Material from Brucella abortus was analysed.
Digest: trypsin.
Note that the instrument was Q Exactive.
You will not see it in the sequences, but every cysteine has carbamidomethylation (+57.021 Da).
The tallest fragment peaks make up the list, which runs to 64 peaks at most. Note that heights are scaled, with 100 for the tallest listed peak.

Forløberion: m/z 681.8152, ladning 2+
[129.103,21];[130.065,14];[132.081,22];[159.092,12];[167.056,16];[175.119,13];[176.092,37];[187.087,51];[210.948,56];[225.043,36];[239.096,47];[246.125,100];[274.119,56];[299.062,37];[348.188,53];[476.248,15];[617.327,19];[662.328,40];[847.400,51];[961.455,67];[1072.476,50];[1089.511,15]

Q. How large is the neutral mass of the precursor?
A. 1361.616 Da, found by subtracting 1.00728 from the m/z and multiplying the difference by 2.

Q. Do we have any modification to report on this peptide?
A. No, none.

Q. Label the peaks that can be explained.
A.
348.188	y(3)
476.248	y(4)
662.328	y(5)
847.400	y(7)
961.455	y(8)
1089.511	y(9)
274.119	b(2)
129.103	y(1)-H2O
1072.476	y(9)-NH3
246.125	a(2)
159.092	immonium W

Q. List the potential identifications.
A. SWQNGQWQSNK (near certain, 99%)

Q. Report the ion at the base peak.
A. The peak at m/z 246.125 is assigned to a(2), which represents the first 2 residues (SW), charge 1+, minus CO.

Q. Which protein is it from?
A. Saccharopine dehydrogenase family protein (BruAb1_0361, Q57F24), residues 207 to 217.

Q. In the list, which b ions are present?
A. b2.